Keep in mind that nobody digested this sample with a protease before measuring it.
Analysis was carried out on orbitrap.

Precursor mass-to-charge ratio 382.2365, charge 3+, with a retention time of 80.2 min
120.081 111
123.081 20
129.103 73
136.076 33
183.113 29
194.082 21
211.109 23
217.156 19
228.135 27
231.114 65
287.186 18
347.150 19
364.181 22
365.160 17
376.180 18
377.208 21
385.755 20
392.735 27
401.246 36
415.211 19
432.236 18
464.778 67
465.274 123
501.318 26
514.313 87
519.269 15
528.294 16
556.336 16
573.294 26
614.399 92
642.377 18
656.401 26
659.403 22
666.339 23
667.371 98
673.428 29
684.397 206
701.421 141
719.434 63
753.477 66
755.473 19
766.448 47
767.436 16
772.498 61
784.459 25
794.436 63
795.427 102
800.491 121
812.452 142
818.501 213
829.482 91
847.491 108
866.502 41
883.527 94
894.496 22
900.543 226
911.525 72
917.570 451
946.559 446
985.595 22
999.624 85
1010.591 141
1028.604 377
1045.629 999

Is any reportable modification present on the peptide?
None.

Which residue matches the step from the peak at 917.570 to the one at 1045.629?
With a residue mass of 128.059, glutamine (Q) matches the gap of 128.059.

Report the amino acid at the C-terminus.
Valine (V)

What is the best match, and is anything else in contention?
VQFRLRQVV - firm, 99%

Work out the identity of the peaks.
120.081 (immonium F); 211.109 (b2-NH3); 217.156 (y2); 228.135 (b2); 385.755 (y6^2+); 432.236 (internal-QFR); 464.778 (b7^2+); 501.318 (y4); 514.313 (b8^2+); 614.399 (y5); 753.477 (y6-NH3); 772.498 (a6); 800.491 (b6); 900.543 (y7-NH3); 911.525 (b7-NH3); 917.570 (y7); 1010.591 (b8-NH3); 1028.604 (y8-NH3); 1045.629 (y8)

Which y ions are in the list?
y2, y4, y5, y6, y7 and y8.

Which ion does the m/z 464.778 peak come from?
m/z 464.778 = b7^2+; the first 7 residues (VQFRLRQ), charge 2+.

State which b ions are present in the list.
b2, b6, b7 and b8.